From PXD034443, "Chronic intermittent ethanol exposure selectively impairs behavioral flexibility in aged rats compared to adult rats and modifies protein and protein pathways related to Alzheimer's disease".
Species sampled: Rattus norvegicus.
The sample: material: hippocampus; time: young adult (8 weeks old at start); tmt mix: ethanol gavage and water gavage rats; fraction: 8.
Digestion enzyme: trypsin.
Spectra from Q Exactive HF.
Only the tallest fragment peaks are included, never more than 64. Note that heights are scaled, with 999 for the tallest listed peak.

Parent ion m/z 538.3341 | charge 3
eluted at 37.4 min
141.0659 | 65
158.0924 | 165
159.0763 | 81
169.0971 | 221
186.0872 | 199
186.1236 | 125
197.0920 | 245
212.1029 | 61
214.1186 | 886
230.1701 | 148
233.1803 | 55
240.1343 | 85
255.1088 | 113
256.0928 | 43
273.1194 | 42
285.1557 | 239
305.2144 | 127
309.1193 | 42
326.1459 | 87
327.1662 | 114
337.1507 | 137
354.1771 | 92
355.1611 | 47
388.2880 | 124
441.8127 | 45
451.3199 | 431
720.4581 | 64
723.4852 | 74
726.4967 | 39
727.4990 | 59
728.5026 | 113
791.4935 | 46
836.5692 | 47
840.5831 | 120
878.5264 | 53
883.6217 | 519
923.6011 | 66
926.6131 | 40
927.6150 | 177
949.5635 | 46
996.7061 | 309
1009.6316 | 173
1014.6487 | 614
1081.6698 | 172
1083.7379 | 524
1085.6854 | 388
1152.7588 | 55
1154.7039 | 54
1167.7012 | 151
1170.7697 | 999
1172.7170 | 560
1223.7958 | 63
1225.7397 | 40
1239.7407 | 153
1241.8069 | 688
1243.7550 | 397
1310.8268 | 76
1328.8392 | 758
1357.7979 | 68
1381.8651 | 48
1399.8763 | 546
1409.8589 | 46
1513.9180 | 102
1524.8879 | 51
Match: VNASASSLK[TMTpro]K[TMTpro] (99%)
Monoisotopic mass: 1611.9805 Da; Bond coverage: 9 of 9; Organism: Rattus norvegicus
Interpreted peaks:
141.0659  internal AS-H2O
158.0924  internal NA-CO
159.0763  internal AS
186.0872  internal NA
186.1236  a2
197.0920  b2-NH3
214.1186  b2
255.1088  internal NAS-H2O
273.1194  internal NAS
285.1557  b3
305.2144  whole tag
354.1771  b4-H2O
355.1611  b4-NH3
451.3199  y1
720.4581  internal SSLK[TMTpro]
883.6217  y2
996.7061  y3
1083.7379  y4
1152.7588  y5-H2O
1170.7697  y5
1223.7958  y6-H2O
1241.8069  y6
1310.8268  y7-H2O
1328.8392  y7
1381.8651  y8-H2O
1399.8763  y8
1513.9180  y9